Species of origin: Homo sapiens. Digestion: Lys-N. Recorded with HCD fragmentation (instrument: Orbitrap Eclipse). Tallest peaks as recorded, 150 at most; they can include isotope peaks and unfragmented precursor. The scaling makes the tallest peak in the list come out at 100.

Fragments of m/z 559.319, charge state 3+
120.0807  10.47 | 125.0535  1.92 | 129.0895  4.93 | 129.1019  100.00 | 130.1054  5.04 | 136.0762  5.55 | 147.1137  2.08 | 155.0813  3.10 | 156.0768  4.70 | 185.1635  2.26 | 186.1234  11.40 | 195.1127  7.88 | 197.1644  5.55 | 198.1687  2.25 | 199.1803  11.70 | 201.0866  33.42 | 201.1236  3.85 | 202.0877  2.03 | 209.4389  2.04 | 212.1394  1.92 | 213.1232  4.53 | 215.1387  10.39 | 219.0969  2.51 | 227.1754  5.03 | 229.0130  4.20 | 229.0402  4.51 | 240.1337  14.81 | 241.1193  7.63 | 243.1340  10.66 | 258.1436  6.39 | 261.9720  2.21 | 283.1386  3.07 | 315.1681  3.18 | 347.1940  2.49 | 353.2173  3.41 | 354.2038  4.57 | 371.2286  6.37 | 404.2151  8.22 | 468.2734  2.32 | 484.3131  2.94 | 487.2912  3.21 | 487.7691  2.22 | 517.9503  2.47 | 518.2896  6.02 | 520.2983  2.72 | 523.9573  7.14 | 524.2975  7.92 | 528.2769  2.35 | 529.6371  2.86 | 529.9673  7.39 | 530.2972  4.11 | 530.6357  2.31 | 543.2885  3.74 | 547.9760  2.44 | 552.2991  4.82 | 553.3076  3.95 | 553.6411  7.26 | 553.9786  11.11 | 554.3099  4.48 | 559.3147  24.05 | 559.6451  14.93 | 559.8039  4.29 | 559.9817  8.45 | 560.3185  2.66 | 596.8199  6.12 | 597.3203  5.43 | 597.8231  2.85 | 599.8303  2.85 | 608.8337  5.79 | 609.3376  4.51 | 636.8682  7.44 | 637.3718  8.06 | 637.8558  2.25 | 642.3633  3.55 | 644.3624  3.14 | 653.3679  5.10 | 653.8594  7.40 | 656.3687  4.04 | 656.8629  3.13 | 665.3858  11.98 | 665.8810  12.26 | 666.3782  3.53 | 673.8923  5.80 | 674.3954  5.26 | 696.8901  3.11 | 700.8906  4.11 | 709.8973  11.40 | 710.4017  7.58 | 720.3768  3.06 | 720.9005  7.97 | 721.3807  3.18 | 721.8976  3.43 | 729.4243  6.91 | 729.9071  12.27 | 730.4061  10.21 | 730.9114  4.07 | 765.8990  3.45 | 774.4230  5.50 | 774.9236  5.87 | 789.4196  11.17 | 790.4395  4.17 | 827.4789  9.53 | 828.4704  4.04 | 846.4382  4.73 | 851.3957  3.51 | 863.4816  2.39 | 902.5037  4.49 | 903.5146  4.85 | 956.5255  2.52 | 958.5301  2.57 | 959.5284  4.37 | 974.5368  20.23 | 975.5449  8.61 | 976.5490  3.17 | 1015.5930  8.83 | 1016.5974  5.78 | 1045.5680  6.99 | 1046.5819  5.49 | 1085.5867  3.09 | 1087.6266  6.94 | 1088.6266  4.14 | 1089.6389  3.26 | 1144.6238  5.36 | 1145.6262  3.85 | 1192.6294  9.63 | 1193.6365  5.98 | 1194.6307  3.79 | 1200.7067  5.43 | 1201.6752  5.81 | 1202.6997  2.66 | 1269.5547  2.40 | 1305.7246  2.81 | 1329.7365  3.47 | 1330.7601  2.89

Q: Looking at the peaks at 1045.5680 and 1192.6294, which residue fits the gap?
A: The gap equals 147.0614 and corresponds to phenylalanine (F), which has a residue mass of 147.0684.

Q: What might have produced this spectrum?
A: KELIFSARVLDGKEA (99%)

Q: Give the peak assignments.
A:
ion	m/z
y2 +EA	219.10
y3 +K	347.19
y4 +G	404.22
y9	958.53
y10 +S	1045.57
y11 +F	1192.63
y11++	596.82
y12 +I	1305.72
y12++	653.37
y13++ +L	709.90
y14++ +E	774.42
b2 +KE	258.14
b3 +L	371.23
b4 +I	484.31
b11++	636.87
b12 +G	1329.74
b12++	665.39
b13++ +K	729.42
y2-H2O	201.09
y12-H2O++	644.36
y13-H2O++	700.89
y14-NH3++	765.90
b2-H2O	240.13
b2-NH3	241.12
b3-H2O	353.22
b3-NH3	354.20
b12-H2O++	656.37
b13-NH3++	720.90
p-NH3+++	553.64
p+++	559.31
internal GKE	315.17
imm(F)	120.08
y2-H2O M+1	202.09
p-NH3+++ M+1	553.98
p-NH3+++ M+2	554.31
p+++ M+1	559.65
p+++ M+2	559.98
p+++ M+3	560.32
y11++ M+1	597.32
y11++ M+2	597.82
b11++ M+1	637.37
y13++ M+1	710.40
y14++ M+1	774.92
y11 M+1	1193.64
y11 M+2	1194.63

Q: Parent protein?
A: Methylglutaconyl-CoA hydratase, mitochondrial (AUH, Q13825), residues 234 to 248.

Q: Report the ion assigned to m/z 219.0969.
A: m/z 219.0969 is y2: the last 2 residues (EA), charge 1+.

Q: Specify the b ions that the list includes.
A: b2, b3, b4, b11, b12 and b13.

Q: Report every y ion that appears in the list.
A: y2, y3, y4, y9, y10, y11, y12, y13 and y14.